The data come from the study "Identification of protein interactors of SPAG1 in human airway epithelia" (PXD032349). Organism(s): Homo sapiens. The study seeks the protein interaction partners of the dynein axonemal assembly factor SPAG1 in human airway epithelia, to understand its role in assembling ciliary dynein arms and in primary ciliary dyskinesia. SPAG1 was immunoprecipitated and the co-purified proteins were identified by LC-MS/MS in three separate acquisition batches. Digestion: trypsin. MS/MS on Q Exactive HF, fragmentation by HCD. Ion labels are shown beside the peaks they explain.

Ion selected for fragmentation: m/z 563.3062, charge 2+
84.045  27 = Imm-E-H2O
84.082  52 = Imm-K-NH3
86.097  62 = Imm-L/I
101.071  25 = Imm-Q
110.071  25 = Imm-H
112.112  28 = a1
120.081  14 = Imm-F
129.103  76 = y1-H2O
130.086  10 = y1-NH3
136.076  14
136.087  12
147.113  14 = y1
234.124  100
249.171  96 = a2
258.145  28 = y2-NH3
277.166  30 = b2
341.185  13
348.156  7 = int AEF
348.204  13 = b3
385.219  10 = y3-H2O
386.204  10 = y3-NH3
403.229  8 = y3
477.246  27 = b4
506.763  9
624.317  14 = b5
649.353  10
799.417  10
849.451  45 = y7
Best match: (+26)-IHAEFVQQK
Confidence in the match: more likely than not
Observed mass: 1124.598 Da